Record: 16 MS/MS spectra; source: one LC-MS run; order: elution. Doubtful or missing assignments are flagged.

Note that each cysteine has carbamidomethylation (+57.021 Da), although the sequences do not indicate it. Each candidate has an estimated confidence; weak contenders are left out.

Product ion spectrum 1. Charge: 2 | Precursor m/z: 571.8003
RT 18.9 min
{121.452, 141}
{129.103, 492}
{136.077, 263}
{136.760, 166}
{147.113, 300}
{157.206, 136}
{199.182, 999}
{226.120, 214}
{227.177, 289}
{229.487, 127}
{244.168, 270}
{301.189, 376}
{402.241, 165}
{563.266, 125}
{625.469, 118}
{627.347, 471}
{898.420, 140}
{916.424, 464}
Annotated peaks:
147.113 y1 +K
301.189 y3 +PG
402.241 y4 +T
627.347 y6 +PQ
916.424 y8 +EC
227.177 b2 +LI
129.103 y1-H2O
898.420 y8-H2O
199.182 a2
226.120 internal-PQ
Top candidate: LIECPQTPGK (confidence 99%)

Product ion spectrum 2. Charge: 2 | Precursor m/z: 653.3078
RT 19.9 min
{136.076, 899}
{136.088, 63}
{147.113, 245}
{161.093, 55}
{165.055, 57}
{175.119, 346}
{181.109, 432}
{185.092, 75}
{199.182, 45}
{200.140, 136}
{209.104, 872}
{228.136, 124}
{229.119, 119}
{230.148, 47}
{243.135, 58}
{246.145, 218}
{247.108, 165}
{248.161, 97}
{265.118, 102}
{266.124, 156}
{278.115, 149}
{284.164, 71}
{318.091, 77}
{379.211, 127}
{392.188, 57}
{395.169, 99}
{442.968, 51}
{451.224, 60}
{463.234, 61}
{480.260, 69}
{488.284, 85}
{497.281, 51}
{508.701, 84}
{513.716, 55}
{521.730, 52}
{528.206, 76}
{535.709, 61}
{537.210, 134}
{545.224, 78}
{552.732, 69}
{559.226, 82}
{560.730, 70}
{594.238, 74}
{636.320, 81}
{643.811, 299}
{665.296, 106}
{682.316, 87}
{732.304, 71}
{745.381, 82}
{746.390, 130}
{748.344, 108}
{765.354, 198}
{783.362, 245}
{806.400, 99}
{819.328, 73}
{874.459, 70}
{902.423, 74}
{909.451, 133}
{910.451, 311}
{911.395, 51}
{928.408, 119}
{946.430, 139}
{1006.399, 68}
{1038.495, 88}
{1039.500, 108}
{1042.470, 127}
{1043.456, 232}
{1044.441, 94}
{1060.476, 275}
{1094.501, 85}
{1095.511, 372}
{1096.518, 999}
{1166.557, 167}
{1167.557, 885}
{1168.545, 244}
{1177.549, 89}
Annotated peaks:
246.145 y2 +LN
1177.549 y10
379.211 b3 +QIH
480.260 b4 +T
682.316 b6 +SD
783.362 b7 +T
392.188 b7++
946.430 b8 +Y
1060.476 b9 +N
228.136 y2-H2O
229.119 y2-NH3
463.234 b4-NH3
665.296 b6-NH3
765.354 b7-H2O
928.408 b8-H2O
1042.470 b9-H2O
1043.456 b9-NH3
521.730 b9-H2O++
136.076 imm Y
Top candidate: QIHTSDTYNLN (confidence 99%)

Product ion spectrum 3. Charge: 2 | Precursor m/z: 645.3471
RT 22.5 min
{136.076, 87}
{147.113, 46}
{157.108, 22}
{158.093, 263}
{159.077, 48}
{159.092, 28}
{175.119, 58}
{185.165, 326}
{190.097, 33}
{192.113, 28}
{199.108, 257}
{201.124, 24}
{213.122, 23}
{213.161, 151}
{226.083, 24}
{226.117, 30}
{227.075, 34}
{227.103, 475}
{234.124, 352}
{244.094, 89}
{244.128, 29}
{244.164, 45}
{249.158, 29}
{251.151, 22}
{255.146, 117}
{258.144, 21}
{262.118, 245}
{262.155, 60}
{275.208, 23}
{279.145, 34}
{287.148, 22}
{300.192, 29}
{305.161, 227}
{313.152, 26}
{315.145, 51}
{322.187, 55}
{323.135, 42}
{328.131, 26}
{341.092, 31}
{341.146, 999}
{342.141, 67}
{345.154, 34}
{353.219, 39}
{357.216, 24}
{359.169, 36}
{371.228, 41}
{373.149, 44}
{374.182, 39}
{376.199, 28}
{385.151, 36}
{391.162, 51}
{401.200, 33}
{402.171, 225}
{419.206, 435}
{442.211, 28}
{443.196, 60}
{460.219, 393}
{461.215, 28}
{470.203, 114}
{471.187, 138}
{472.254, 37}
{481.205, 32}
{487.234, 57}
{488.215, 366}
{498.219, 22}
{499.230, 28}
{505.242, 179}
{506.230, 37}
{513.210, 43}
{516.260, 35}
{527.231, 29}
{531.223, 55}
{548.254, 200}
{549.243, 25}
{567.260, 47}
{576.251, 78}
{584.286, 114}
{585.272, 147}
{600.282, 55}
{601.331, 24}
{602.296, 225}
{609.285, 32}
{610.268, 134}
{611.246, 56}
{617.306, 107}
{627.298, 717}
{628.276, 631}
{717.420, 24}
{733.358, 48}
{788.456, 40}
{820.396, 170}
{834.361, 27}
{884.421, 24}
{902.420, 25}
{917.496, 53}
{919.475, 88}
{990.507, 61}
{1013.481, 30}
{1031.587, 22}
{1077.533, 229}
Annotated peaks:
147.113 y1 +K
244.164 y2 +P
472.254 y4 +NN
733.358 y6 +NF
820.396 y7 +S
919.475 y8 +V
990.507 y9 +A
1077.533 y10 +S
213.161 b2 +IV
300.192 b3 +S
371.228 b4 +A
602.296 y5-NH3
902.420 y8-NH3
487.234 y9-NH3++
353.219 b4-H2O
185.165 a2
Top candidate: IVSAVSNFNNPK (confidence 85%)

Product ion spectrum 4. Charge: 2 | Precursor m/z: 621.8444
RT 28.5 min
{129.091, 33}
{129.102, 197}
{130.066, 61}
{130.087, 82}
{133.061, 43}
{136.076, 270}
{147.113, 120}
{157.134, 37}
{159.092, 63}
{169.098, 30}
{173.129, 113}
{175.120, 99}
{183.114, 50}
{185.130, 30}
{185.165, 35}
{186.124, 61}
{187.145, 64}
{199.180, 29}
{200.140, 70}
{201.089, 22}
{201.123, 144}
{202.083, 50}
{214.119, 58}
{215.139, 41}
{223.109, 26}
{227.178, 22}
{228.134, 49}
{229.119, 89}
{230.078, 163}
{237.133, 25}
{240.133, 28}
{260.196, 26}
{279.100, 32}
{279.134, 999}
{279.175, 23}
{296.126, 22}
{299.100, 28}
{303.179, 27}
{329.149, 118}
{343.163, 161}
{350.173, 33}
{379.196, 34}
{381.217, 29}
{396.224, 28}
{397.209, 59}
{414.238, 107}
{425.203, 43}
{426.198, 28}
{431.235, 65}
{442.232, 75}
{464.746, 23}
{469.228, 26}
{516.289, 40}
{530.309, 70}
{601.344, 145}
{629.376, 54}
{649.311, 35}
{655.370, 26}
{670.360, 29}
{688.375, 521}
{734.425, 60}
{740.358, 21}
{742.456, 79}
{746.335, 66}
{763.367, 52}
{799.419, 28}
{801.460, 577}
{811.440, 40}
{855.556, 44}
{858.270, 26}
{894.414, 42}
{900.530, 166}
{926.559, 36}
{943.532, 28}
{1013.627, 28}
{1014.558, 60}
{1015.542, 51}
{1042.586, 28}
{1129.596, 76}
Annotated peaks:
175.120 y1 +R
303.179 y3 +GA
431.235 y4 +Q
530.309 y5 +V
601.344 y6 +A
688.375 y7 +S
801.460 y8 +L
900.530 y9 +V
1129.596 y11 +N[Deamidated]N
229.119 b2 +LN[Deamidated]
343.163 b3 +N
442.232 b4 +V
670.360 y7-H2O
425.203 b4-NH3
201.123 a2
414.238 a4
329.149 internal-N[Deamidated]NV
Top candidate: LN[Deamidated]NVLSAVQGAR (confidence 85%); or LNN[Deamidated]VLSAVQGAR (confidence 10%)

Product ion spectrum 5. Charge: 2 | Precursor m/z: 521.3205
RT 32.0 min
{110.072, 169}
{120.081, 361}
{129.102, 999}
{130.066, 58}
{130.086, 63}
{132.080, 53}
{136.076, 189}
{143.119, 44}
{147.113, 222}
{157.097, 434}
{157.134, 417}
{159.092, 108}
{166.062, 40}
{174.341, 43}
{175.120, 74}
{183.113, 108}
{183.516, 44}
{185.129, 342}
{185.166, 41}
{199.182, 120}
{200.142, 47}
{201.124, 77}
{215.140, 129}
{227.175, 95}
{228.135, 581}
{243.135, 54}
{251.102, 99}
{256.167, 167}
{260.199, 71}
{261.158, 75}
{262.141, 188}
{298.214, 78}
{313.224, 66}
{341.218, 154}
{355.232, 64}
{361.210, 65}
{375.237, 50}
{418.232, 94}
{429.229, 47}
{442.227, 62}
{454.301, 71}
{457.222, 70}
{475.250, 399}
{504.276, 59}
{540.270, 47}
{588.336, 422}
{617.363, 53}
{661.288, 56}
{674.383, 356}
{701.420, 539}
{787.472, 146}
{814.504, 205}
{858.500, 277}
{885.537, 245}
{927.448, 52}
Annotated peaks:
147.113 y1 +K
262.141 y2 +D
361.210 y3 +V
418.232 y4 +G
475.250 y5 +G
588.336 y6 +I
701.420 y7 +L
814.504 y8 +L
885.537 y9 +A
157.097 b2 +GV
228.135 b3 +A
341.218 b4 +L
454.301 b5 +L
130.086 y1-NH3
129.102 a2
200.142 a3
313.224 a4
157.134 internal-AL-CO
185.129 internal-AL
199.182 internal-LL-CO
227.175 internal-LL
298.214 internal-ALL
Top candidate: GVALLIGGVDK (confidence 99%)

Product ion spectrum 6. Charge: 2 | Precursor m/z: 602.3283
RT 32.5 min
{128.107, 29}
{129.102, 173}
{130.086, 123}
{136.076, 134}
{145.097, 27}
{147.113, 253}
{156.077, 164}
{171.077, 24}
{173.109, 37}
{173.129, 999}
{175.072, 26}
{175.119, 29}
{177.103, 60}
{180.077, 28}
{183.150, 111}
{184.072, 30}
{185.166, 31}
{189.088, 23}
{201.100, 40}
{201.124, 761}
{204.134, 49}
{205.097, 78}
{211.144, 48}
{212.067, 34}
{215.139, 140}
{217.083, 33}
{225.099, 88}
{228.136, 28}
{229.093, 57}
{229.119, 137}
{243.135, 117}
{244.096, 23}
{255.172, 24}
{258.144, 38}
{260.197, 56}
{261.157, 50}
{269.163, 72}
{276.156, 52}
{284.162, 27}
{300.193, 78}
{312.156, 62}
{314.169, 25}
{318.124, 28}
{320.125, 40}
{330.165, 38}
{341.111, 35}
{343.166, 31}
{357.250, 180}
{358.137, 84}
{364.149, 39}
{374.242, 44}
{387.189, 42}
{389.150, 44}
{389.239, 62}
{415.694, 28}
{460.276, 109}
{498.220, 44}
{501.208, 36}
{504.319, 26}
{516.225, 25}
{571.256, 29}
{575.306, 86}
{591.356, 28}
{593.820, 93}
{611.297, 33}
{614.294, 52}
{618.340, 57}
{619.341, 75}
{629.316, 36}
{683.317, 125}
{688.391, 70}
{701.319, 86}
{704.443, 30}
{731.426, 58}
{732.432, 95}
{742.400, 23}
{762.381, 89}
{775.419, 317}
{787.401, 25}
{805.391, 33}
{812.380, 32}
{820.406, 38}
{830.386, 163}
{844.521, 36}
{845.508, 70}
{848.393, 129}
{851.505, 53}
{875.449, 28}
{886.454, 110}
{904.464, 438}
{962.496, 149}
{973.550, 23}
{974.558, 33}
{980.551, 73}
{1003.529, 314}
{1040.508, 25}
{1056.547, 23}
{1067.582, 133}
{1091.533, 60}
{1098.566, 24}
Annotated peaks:
147.113 y1 +K
276.156 y2 +E
389.239 y3 +L
460.276 y4 +A
575.306 y5 +D
688.391 y6 +L
775.419 y7 +S
904.464 y8 +E
1003.529 y9 +V
201.124 b2 +SL
300.193 b3 +V
129.102 y1-H2O
130.086 y1-NH3
258.144 y2-H2O
886.454 y8-H2O
173.129 a2
593.820 prec-NH3++
189.088 internal-ES-CO
215.139 internal-LE-CO
217.083 internal-ES
229.119 internal-VE
243.135 internal-LE
312.156 internal-ESL-H2O
314.169 internal-ALE
330.165 internal-ESL
387.189 internal-SLDA
Top candidate: SLVESLDALEK (confidence 99%)

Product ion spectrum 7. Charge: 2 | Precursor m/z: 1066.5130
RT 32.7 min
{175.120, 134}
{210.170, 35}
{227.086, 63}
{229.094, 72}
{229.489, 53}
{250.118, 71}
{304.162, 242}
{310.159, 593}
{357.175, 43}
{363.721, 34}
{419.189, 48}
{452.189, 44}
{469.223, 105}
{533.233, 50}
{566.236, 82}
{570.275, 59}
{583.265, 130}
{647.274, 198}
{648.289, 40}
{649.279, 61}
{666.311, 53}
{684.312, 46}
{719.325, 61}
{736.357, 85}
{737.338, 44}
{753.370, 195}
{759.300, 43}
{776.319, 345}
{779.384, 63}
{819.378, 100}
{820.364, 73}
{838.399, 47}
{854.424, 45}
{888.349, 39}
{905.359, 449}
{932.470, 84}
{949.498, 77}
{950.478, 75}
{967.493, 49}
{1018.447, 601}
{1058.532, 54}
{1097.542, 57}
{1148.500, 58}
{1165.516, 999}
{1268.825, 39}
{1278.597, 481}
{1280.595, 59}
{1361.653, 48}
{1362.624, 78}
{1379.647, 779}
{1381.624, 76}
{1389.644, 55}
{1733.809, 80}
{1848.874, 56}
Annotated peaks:
175.120 y1 +R
304.162 y2 +E
419.189 y3 +D
533.233 y4 +N
647.274 y5 +N
776.319 y6 +E
905.359 y7 +E
1018.447 y8 +L
1165.516 y9 +F
583.265 y9++
1278.597 y10 +I
1379.647 y11 +T
1733.809 y12 +K[Biotin]
753.370 b5
854.424 b6 +T
759.300 y6-NH3
1362.624 y11-NH3
949.498 b7-H2O
950.478 b7-NH3
1097.542 b8-NH3
229.094 internal-NN
469.223 internal-NK[Biotin]
570.275 internal-NK[Biotin]T
684.312 internal-NNK[Biotin]T
Top candidate: GINNK[Biotin]TIFLEENNDER (confidence 90%)

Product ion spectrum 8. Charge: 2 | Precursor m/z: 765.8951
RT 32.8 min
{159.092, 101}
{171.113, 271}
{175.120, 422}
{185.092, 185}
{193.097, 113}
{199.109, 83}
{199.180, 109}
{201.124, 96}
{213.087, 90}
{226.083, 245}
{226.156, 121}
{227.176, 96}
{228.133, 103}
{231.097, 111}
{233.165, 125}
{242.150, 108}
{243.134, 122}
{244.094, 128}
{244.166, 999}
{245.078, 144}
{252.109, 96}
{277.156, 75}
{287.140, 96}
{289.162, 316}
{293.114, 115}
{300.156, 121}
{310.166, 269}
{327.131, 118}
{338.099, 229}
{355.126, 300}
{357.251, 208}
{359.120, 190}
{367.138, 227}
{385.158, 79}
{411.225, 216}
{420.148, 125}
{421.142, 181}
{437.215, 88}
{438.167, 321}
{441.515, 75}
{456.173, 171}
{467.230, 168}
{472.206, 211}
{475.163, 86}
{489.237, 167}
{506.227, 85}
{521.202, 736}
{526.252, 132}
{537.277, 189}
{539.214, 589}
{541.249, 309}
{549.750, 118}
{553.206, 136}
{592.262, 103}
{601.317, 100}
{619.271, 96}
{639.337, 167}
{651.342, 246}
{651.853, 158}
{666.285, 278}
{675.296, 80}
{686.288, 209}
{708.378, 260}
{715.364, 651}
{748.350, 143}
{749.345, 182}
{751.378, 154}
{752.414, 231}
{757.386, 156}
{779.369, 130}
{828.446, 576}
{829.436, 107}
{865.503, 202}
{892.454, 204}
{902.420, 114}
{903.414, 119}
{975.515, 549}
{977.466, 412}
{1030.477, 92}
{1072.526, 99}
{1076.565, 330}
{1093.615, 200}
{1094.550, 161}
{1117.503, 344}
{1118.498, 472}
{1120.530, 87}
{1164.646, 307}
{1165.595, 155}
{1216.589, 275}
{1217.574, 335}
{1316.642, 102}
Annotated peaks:
411.225 y3 +TYK
526.252 y4 +D
639.337 y5 +L
752.414 y6 +L
865.503 y7 +I
1093.615 y9 +DL
1164.646 y10 +A
708.378 y12++ +NH
367.138 b3 +N[Deamidated]NH
553.206 b5 +AD
666.285 b6 +L
779.369 b7 +I
892.454 b8 +L
421.142 b4-NH3
751.378 a7
757.386 prec-NH3++
Top candidate: N[Deamidated]NHADLILLDTYK (confidence 60%); or NN[Deamidated]HADLILLDTYK (confidence 30%)

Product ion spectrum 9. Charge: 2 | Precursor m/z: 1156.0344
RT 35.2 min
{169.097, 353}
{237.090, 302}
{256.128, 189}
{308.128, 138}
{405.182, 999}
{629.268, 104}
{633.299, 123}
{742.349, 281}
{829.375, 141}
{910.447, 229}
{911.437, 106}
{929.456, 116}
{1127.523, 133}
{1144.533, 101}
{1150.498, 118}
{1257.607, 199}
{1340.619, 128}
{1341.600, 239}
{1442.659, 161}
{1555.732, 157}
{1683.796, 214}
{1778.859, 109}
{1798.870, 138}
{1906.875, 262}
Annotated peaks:
237.090 y2 +SM
308.128 y3 +A
405.182 y4 +P
629.268 b5
742.349 b6 +L
829.375 b7 +S
1144.533 b10 +VSE
1257.607 b11 +I
1906.875 b17
1150.498 y11-NH3
910.447 b8-H2O
911.437 b8-NH3
169.097 internal-PA
256.128 internal-PAS
Top candidate: AYHEQLSVSEITNSAFEPASM (confidence 90%)

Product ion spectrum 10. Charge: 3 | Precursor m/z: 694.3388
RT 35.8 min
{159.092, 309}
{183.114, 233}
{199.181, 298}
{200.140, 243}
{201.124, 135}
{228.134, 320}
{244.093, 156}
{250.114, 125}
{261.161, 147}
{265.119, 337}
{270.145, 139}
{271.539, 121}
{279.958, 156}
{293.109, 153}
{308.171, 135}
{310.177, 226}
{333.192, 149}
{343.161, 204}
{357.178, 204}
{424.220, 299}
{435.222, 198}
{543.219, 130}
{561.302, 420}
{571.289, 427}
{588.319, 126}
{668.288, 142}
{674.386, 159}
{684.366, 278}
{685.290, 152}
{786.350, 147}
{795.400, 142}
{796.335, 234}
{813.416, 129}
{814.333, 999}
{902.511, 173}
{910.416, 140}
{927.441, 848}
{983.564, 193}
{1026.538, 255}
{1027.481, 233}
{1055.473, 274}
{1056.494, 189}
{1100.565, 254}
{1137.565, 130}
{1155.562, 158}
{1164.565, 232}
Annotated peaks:
310.177 y2 +YK
424.220 y3 +N
571.289 y4 +F
684.366 y5 +L
813.416 y6 +E
927.441 y7 +N
1026.538 y8 +V
308.171 b3 +IGH
685.290 b6 +FDD
814.333 b7 +E
1055.473 b9 +IQ
795.400 y6-H2O
910.416 y7-NH3
1137.565 y9-NH3
796.335 b7-H2O
1027.481 a9
200.140 internal-QV-CO
228.134 internal-QV
244.093 internal-NE
261.161 internal-LF
343.161 internal-VNE
357.178 internal-NEL
Top candidate: IGHFDDEIQVNELFNYK (confidence 99%)

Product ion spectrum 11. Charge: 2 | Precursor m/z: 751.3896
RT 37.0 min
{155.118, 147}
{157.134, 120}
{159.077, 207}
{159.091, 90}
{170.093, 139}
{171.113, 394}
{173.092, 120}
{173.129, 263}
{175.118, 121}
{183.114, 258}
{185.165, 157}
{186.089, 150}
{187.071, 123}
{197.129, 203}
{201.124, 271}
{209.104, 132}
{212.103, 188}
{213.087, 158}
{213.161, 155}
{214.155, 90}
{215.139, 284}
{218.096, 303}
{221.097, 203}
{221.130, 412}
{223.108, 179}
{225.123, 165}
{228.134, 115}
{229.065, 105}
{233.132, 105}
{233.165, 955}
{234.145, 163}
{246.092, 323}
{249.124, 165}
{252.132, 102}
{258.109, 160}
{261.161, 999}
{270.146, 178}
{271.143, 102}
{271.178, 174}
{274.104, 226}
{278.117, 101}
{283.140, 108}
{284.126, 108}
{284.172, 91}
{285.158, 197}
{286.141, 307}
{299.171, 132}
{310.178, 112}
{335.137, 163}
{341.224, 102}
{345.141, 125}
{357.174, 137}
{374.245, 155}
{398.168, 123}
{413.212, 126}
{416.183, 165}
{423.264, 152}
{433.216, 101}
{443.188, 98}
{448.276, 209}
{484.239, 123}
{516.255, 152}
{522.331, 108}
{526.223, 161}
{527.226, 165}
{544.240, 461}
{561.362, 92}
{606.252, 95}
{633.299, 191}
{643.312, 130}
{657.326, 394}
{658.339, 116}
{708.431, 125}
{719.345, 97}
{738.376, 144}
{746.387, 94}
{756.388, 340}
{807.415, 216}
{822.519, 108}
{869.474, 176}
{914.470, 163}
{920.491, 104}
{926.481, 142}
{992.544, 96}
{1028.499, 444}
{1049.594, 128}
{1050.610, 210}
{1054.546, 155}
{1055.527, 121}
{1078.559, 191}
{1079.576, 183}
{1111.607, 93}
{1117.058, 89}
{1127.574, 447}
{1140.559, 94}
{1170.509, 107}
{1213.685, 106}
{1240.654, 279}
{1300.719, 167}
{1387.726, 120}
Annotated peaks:
221.097 y2 +MA
335.137 y3 +N
633.299 y7
746.387 y8 +I
159.077 b2 +TG
274.104 b3 +D
345.141 b4 +A
416.183 b5 +A
544.240 b6 +Q
657.326 b7 +I
756.388 b8 +V
869.474 b9 +I
926.481 b10 +G
1054.546 b12 +AG
398.168 b5-H2O
526.223 b6-H2O
738.376 b8-H2O
Top candidate: TGDAAQIVIGAGINMA (confidence 99%)

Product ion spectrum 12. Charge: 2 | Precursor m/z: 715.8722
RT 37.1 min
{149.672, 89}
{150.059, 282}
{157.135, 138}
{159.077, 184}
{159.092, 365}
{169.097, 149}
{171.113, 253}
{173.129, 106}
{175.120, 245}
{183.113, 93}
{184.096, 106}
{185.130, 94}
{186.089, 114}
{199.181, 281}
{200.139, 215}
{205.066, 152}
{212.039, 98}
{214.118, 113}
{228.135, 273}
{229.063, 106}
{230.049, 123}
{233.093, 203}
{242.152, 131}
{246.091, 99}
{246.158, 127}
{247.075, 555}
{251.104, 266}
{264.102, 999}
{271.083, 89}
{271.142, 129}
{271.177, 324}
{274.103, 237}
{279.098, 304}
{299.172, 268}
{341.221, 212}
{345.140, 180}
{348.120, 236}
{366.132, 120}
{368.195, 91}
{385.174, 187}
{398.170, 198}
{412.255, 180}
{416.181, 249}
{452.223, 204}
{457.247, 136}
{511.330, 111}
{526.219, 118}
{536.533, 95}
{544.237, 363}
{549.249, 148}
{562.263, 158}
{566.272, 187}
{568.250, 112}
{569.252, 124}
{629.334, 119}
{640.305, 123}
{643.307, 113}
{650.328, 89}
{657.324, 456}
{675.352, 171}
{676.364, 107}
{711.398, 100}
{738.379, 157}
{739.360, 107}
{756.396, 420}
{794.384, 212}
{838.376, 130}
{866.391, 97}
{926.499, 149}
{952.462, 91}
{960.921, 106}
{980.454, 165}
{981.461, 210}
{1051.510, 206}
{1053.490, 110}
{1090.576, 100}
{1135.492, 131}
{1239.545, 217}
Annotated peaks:
150.059 y1 +M
264.102 y2 +N
562.263 y6
675.352 y7 +I
159.077 b2 +TG
274.103 b3 +D
345.140 b4 +A
416.181 b5 +A
544.237 b6 +Q
657.324 b7 +I
756.396 b8 +V
926.499 b10 +IG
246.091 y2-H2O
247.075 y2-NH3
398.170 b5-H2O
526.219 b6-H2O
640.305 b7-NH3
738.379 b8-H2O
739.360 b8-NH3
186.089 internal-GAG
242.152 internal-IGA
271.142 internal-AAQ
299.172 internal-IGAG
341.221 internal-QIV
412.255 internal-AQIV
Top candidate: TGDAAQIVIGAGINM (confidence 99%)

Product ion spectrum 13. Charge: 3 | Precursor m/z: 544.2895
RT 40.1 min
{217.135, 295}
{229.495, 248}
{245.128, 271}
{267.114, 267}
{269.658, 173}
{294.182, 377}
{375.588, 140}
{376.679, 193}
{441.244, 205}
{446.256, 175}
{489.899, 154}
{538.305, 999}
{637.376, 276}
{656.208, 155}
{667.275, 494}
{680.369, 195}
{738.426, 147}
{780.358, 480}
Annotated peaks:
294.182 y2 +FK
441.244 y3 +F
538.305 y4 +P
269.658 y4++
637.376 y5 +V
738.426 y6 +T
680.369 y11++
667.275 b6
780.358 b7 +I
217.135 internal-PF-CO
245.128 internal-PF
Top candidate: N[Deamidated]GVEHEILTVPFFK (confidence 85%)

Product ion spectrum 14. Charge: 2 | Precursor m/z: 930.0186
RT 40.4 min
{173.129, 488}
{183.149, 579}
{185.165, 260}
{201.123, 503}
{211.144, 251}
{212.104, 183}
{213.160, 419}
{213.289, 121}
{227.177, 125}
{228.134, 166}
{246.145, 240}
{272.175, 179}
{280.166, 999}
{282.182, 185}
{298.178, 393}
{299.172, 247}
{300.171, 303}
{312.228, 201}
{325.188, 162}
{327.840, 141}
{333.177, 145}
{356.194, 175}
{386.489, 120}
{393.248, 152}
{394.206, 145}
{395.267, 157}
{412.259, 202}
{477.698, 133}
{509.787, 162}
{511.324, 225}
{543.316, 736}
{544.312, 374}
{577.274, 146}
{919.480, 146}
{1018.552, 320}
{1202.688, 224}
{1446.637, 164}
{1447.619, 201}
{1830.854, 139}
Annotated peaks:
246.145 y2 +LN
333.177 y3 +S
543.316 y5 +PI
213.160 b2 +VL
312.228 b3 +V
511.324 b5 +QA
1018.552 b10
1202.688 b12 +IA
228.134 y2-H2O
185.165 a2
280.166 internal-PIS-H2O
298.178 internal-PIS
299.172 internal-VQA
325.188 internal-NPI
356.194 internal-GIAN
412.259 internal-LVQA
Top candidate: VLVQASYSIGIANPISLN (confidence 90%)

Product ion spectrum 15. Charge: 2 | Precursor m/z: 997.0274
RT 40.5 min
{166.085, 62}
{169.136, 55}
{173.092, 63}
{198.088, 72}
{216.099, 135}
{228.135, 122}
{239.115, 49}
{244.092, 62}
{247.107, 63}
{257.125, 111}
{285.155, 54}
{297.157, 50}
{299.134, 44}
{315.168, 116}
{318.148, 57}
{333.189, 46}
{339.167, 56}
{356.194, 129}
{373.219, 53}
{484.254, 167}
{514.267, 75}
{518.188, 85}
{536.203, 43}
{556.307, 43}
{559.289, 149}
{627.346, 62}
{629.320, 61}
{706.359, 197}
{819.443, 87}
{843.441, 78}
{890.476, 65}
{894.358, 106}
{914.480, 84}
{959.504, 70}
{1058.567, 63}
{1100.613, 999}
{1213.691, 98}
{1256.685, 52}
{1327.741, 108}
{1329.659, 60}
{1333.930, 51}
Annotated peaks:
166.085 y1 +F
228.135 b3 +AGV
356.194 b4 +Q
484.254 b5 +Q
843.441 b8 +PVY
914.480 b9 +A
339.167 b4-NH3
Top candidate: AGVQQPVYATIGSGIVNTAF (confidence 90%)

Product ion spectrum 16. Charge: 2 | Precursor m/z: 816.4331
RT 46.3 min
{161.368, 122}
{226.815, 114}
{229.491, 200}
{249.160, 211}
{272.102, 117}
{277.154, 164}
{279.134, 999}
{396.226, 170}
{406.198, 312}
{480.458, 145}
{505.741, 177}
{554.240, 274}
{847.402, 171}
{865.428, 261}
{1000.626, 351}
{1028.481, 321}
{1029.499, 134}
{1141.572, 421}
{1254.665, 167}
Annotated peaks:
279.134 y2 +PY
554.240 b5
865.428 b8 +PLT
1028.481 b9 +Y
1141.572 b10 +I
1254.665 b11 +I
847.402 b8-H2O
505.741 b9-H2O++
249.160 internal-YI-CO
277.154 internal-YI
Top candidate: HGMDLPLTYIIVPY (confidence 90%)

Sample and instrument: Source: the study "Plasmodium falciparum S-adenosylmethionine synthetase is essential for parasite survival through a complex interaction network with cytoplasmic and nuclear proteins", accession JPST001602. Conditions of this sample: organism: Plasmodium falciparum; strain: NF54; extract: streptavidin pull-down of biotinylated proteins; method: nanoLC-MS/MS Orbitrap Exploris 480 DDA positive mode. Enzyme used for proteolysis: trypsin. Fragmented using HCD.